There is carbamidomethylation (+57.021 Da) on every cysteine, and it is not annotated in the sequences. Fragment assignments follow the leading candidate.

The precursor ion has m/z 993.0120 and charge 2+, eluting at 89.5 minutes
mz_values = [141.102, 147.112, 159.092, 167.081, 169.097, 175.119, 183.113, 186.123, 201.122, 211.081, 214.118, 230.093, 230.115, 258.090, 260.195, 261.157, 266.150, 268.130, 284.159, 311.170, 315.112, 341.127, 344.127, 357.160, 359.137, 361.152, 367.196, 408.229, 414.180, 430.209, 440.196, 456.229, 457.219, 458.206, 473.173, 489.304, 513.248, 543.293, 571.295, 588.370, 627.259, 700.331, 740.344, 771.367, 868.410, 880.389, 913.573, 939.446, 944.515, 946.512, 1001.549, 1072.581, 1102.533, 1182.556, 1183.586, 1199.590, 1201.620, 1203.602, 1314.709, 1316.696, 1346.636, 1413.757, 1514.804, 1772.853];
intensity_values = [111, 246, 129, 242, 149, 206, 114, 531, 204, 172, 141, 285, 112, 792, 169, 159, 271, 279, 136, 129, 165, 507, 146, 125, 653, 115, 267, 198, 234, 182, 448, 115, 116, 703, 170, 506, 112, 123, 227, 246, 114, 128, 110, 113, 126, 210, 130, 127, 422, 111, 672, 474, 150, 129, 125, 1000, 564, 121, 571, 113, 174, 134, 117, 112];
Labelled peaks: y1 (147.112), a2 (186.123), b2 (214.118), y2 (260.195), b3 (311.170), internal GPC (315.112), internal PCT-H2O (341.127), internal VPC (357.160), internal PCT (359.137), internal CTV (361.152), internal GPCV (414.180), internal PCVV (456.229), internal VPCT (458.206), y4 (489.304), y5 (588.370), internal PCTVIE (700.331), y8 (944.515), y9 (1001.549), y10 (1072.581), y11 (1201.620), y12 (1314.709), y13 (1413.757), y14 (1514.804)
Top candidate: NVPCTVIEAGPCVVTQIK, probability 0.99
Modified residues: only the fixed ones; Calculated mass: 1984.0122 Da; Mass error: -1.4 ppm; Intensity explained: 48%; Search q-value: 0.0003

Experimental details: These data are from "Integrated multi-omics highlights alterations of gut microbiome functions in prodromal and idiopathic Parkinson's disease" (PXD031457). Sample conditions: organism: human gut metagenome; material: feces. Protease used: trypsin. Acquisition was done on Q Exactive HF.